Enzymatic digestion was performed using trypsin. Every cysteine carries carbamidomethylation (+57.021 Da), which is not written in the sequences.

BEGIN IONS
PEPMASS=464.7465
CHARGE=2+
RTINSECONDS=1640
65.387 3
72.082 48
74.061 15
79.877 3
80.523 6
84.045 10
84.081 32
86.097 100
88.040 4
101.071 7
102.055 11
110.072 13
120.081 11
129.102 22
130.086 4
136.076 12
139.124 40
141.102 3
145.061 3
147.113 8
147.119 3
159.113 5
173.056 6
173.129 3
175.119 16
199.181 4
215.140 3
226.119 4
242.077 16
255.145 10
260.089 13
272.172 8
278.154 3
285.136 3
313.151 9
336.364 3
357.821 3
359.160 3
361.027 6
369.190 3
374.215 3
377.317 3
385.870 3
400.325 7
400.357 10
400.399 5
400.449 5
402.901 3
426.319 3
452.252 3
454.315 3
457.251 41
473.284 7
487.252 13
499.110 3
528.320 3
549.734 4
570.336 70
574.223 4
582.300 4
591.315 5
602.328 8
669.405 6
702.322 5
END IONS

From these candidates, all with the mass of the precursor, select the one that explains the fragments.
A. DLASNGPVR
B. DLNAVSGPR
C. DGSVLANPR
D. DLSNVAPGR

Answer: C
Compare the matched b and y ions: 1 for A, 2 for B, 8 for C and 1 for D.

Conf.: 99%
Fragment ions: y1 +R = 175.119; y2 +P = 272.172; y4 +AN = 457.251; y5 +L = 570.336; y6 +V = 669.405; b2 +DG = 173.056; b3 +S = 260.089; b4 +V = 359.160; y2-NH3 = 255.145; y3-NH3 = 369.190; b3-H2O = 242.077; a1 = 88.040; a2 = 145.061; imm(V) = 72.082; imm(L/I) = 86.097